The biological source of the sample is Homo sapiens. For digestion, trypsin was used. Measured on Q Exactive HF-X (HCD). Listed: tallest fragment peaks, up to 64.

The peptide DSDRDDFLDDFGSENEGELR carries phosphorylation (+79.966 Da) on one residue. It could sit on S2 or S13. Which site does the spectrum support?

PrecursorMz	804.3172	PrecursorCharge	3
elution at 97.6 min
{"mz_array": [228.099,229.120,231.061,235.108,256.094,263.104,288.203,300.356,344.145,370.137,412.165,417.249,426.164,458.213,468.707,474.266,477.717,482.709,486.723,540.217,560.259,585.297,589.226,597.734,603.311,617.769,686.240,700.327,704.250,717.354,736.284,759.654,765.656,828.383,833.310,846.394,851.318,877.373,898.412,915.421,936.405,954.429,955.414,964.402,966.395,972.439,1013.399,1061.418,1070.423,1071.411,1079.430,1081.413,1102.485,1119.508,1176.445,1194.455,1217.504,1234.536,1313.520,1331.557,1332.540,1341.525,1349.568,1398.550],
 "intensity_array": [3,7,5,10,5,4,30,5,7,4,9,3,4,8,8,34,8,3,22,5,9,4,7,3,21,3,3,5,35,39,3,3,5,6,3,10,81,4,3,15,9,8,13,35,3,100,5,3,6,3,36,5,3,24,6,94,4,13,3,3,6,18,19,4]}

What is seen for b7 at 851.318, b9 at 1079.430 and b10 at 1194.455 fits S13 and does not fit S2. S13 carries the modification: DSDRDDFLDDFGS[+79.9663]ENEGELR.

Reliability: near certain, 99%
Marked peaks:
229.120 → y4-17^2+
231.061 → internal-DD
235.108 → internal-DF-28
263.104 → internal-DF
288.203 → y2
344.145 → internal-LDD
417.249 → y3
426.164 → b7^2+
458.213 → y8-98^2+
474.266 → y4
482.709 → b8^2+
486.723 → y9-98^2+
540.217 → b9^2+
560.259 → y10-98^2+
585.297 → y5-18
589.226 → b5
597.734 → b10^2+
603.311 → y5
617.769 → y11-98^2+
686.240 → b6-18
700.327 → y6-17
704.250 → b6
717.354 → y6
828.383 → y7-18
833.310 → b7-18
846.394 → y7
851.318 → b7
915.421 → y8-98
936.405 → a8
964.402 → b8
972.439 → y9-98
1013.399 → y8
1061.418 → b9-18
1070.423 → y9
1079.430 → b9
1119.508 → y10-98
1176.445 → b10-18
1194.455 → b10
1217.504 → y10
1234.536 → y11-98
1341.525 → b11
1349.568 → y12-98
1398.550 → b12